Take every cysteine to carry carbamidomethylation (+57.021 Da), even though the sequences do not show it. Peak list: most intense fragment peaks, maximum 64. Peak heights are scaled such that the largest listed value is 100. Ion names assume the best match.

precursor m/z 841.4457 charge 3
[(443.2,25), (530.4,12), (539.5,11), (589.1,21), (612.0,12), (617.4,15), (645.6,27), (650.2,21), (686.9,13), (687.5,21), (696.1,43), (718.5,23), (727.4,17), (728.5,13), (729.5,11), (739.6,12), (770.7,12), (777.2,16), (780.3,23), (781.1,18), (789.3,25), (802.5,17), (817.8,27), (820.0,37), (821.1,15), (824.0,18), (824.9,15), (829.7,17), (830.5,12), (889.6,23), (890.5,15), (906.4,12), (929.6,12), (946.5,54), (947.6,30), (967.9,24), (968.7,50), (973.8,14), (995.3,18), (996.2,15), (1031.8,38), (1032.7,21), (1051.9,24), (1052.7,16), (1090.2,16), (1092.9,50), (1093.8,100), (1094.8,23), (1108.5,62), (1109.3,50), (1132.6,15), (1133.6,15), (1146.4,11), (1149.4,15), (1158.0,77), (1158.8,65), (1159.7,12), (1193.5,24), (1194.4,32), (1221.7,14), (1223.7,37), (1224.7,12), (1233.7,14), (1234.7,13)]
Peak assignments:
530.4  y5
539.5  b10++ or b15-H2O+++
589.1  b11++
617.4  y12++ or b6-H2O
645.6  b12++
696.1  b13++
802.5  y8
817.8  b15++
889.6  y9 or b17++
946.5  y10
947.6  y10 13C
995.3  y19++
1051.9  y20++
1108.5  y21++
1132.6  y11
1146.4  b22++
1158.0  y22++
1193.5  y23++
1233.7  y12
1234.7  y12 13C
Best match: HAVLLTNRGDVLTWGSGSQGQLGR
Reliability: confident
Not ruled out: none in contention
Molecular formula: C108H176N36O34
Calculated monoisotopic mass: 2521.3150 Da
Precursor mass error: +0.1 ppm
Backbone bonds with an ion: 13 of 23
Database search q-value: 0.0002
Taxon: Chlamydomonas reinhardtii
Observed mass: 2521.315 Da
Order not fixed by the main ion series: T6-V11, G17-Q19, G20-L22, G23-R24

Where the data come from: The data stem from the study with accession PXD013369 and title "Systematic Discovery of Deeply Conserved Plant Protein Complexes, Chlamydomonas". Organism: Chlamydomonas reinhardtii. Conditions of this sample: run type: fraction series; strain: UTEX 2337 (cell wall-less); material: whole cells; extract: nuclear extract (CelLytic PN kit); method: size exclusion fractionation (BioSep-SEC-s4000), Orbitrap Fusion; fraction: 27. Peptides were produced with trypsin as the protease. Fragment masses are of low resolution, good to about 0.5 m/z.